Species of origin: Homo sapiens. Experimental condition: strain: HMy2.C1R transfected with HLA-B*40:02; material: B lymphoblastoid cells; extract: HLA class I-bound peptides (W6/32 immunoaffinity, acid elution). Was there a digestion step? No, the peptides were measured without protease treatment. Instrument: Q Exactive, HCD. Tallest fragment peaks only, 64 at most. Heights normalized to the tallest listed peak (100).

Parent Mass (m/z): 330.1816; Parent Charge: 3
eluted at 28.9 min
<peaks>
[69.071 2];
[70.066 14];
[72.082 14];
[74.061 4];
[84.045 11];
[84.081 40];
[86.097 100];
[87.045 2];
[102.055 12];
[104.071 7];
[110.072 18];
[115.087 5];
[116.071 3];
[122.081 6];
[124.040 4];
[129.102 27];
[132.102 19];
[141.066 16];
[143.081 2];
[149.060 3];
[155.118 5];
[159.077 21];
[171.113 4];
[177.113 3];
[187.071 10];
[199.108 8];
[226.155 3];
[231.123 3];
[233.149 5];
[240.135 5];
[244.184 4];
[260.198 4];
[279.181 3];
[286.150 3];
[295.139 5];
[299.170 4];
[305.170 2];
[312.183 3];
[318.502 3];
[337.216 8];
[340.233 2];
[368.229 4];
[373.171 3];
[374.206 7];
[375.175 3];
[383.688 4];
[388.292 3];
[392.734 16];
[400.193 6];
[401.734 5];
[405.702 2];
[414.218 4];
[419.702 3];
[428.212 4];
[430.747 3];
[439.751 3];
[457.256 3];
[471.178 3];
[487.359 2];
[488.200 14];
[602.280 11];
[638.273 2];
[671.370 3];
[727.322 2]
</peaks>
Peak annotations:
y1 132.102
y2 260.198
y3 388.292
y4 487.359
y4++ 244.184
y6++ 337.216
y7++ 401.734
b2 187.071
y7-H2O++ 392.734
y8-H2O++ 457.256
a2 159.077
immonium V 72.082
immonium E-H2O 84.045
immonium K-NH3 84.081
immonium L/I 86.097
immonium E 102.055
Match: GEEGEVKKL (near certain, 99%)
Modified residues: none
Formula: C42H73N11O16
Calculated mass: 987.5237 Da
Mass error: -0.7 ppm
Share of listed intensity explained: 52%
Bonds covered: 6 of 8
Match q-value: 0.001
Taxon: Homo sapiens
Measured neutral mass: 987.523 Da
Stretches of unproven order: G1-E2, G4-E5